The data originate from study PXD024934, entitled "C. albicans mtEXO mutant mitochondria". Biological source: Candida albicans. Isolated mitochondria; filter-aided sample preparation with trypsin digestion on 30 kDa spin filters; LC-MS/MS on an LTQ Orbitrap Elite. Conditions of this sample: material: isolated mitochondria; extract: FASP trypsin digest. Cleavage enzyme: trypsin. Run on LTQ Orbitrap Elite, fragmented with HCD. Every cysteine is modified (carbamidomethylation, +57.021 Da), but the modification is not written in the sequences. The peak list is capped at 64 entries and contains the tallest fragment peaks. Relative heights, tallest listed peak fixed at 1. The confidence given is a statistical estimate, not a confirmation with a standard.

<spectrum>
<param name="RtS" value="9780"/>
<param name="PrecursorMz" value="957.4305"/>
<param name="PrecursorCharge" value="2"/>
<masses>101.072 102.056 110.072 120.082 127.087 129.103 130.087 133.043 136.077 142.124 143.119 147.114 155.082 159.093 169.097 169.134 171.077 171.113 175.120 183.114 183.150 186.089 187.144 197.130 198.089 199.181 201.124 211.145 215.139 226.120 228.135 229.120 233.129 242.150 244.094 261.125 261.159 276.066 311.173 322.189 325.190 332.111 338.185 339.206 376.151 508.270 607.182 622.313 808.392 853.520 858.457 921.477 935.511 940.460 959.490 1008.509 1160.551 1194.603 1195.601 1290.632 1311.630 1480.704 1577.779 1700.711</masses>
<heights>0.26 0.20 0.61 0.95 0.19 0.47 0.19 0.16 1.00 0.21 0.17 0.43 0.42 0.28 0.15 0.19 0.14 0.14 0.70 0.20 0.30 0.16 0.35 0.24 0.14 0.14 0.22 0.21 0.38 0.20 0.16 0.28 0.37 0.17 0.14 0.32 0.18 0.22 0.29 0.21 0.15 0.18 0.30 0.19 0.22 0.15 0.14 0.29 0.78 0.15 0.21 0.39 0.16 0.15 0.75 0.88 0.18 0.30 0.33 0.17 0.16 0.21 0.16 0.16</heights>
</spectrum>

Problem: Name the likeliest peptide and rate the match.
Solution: LTDDCDSVSIWNWFR (99%)

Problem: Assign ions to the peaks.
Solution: 175.120 (y1) | 322.189 (y2) | 508.270 (y3) | 622.313 (y4) | 808.392 (y5) | 921.477 (y6) | 1008.509 (y7) | 1194.603 (y9) | 215.139 (b2) | 197.130 (b2-H2O) | 187.144 (a2) | 332.111 (internal TDD) | 120.082 (imm(F)) | 133.043 (imm(C(cam))) | 159.093 (imm(W)) | 1195.601 (y9 iso1)

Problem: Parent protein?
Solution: Glucose N-acetyltransferase 1 (GNT1, Q59ZI3), residues 435 to 449.

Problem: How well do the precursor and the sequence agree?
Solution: The theoretical m/z is 957.4280, which gives an error of +2.6 ppm.

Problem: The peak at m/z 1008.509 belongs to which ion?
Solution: m/z 1008.509 is identified as y7, representing the last 7 residues (SIWNWFR), charge 1+.

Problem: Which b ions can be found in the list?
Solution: b2.